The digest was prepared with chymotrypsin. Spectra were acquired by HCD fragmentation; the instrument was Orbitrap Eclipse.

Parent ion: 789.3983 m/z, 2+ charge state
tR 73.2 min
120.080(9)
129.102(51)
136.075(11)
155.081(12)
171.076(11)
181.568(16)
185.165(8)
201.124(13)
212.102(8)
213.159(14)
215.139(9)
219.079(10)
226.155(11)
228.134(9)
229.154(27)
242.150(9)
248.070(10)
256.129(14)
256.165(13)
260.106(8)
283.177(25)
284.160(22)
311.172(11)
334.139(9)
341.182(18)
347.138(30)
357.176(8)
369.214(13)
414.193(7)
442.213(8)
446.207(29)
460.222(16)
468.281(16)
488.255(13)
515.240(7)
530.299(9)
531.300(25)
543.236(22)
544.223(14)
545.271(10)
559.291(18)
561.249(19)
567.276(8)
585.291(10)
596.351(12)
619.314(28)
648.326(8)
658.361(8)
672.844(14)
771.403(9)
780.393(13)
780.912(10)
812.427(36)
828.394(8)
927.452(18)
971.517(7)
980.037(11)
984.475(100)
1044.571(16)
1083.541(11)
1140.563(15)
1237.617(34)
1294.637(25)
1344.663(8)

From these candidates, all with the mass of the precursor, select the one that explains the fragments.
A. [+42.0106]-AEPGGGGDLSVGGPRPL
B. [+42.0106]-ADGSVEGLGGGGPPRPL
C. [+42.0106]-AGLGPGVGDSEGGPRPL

C, i.e. [+42.0106]-AGLGPGVGDSEGGPRPL. Totals of matched b and y ions: 2 for A, 1 for B and 13 for C.

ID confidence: 99%
Labelled peaks: y(10) (984.475) | y(8) (812.427) | y(13) (1237.617) | y(13)^2 (619.314) | y(2) (229.154) | y(14) (1294.637) | b(3) (284.160) | b(4) (341.182) | y(9) (927.452) | y(12) (1140.563) | precursor-H2O^2 (780.393) | a(3) (256.165) | y(6) (596.351) | y(11) (1083.541) | b(2) (171.076) | internal-GPGV (311.172) | internal-GLG (228.134) | internal-GPG (212.102)